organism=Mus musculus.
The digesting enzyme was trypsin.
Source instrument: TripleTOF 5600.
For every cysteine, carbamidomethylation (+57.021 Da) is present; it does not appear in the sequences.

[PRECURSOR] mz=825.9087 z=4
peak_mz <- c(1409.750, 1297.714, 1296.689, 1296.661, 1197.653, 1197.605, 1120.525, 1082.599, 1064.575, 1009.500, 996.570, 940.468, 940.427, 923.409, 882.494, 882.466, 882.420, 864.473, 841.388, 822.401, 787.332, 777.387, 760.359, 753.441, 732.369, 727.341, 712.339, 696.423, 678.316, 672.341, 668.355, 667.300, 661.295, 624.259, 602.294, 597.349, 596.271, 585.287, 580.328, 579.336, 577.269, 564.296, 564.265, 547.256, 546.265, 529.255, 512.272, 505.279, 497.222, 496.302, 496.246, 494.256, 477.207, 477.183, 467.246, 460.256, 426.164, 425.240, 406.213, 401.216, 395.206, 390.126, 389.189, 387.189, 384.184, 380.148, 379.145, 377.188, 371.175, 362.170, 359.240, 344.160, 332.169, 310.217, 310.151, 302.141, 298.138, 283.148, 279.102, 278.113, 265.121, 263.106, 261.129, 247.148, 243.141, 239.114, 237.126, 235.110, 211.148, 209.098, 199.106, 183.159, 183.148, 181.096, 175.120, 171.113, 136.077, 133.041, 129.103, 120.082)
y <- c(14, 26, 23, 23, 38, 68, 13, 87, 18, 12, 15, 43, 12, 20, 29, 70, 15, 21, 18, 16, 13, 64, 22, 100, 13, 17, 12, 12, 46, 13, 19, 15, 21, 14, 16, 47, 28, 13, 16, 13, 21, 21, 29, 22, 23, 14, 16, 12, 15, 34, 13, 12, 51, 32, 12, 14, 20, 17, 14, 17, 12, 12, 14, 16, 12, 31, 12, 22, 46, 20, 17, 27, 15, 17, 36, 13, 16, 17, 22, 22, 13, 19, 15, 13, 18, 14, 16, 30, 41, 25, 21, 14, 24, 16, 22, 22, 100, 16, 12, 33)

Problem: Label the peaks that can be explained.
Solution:
175.120  y1
359.240  y3
496.302  y4
597.349  y5
696.423  y6
753.441  y7
882.466  y8
1082.599  y10
1197.605  y11
1296.689  y12
1409.750  y13
401.216  b4
678.316  b6
777.387  b7
940.468  b8
579.336  y5-H2O
580.328  y5-NH3
864.473  y8-H2O
1064.575  y10-H2O
384.184  b4-NH3
546.265  b5-H2O
547.256  b5-NH3
661.295  b6-NH3
760.359  b7-NH3
923.409  b8-NH3
1120.525  b10-H2O
171.113  internal PT-CO
181.096  internal PT-H2O
199.106  internal PT
237.126  internal TY-CO
239.114  internal TH
265.121  internal TY
278.113  internal YN
310.151  internal THA
344.160  internal YPT-H2O
362.170  internal YPT
371.175  internal CPI
379.145  internal FAC
380.148  internal TYD
387.189  internal SIEG
395.206  internal GVTH
406.213  internal NKY
425.240  internal PIVD
426.164  internal YDF
505.279  internal KYNV
512.272  internal PIVDS
120.082  immonium F
136.077  immonium Y

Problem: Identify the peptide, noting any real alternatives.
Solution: TGNKYNVYPTYDFACPIVDSIEGVTHALR (confidence 99%)

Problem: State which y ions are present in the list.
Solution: y1, y3, y4, y5, y6, y7, y8, y10, y11, y12 and y13.

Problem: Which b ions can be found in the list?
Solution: b4, b6, b7 and b8.

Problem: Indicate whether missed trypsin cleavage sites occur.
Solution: 1 found, after K4.

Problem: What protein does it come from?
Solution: Bifunctional glutamate/proline--tRNA ligase (Eprs1, Q8CGC7), residues 367 to 395.